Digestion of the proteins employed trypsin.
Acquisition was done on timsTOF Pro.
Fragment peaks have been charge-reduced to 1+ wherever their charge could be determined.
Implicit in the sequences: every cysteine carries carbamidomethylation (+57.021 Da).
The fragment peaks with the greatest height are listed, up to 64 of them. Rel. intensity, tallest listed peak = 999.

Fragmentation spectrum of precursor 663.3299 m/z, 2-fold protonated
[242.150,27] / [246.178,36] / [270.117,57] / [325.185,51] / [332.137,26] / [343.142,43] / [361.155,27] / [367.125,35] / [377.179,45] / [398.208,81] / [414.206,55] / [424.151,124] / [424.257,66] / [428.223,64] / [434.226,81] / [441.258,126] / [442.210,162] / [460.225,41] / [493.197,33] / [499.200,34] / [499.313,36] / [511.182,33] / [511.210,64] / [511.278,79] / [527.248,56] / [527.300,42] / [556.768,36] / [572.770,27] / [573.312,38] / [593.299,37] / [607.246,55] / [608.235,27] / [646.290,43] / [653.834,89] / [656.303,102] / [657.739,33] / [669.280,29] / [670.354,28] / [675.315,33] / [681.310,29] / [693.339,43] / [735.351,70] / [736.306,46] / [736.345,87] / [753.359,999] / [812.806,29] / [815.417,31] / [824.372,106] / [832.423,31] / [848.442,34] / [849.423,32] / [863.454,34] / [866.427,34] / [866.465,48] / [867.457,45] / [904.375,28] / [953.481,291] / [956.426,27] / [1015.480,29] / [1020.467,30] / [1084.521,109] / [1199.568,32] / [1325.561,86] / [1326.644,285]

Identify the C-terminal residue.
Lysine (K)

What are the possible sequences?
AAVMSLPEEHNK 99%

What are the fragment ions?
[(242.150, "b3"), (377.179, "y6^2+"), (398.208, "y3"), (442.210, "b5-H2O"), (460.225, "b5"), (527.248, "y4"), (573.312, "b6"), (607.246, "PEEHN internal"), (656.303, "y5"), (670.354, "b7"), (735.351, "y6-H2O"), (753.359, "y6"), (848.442, "y7-H2O"), (849.423, "y7-NH3"), (866.427, "y7"), (953.481, "y8"), (1084.521, "y9")]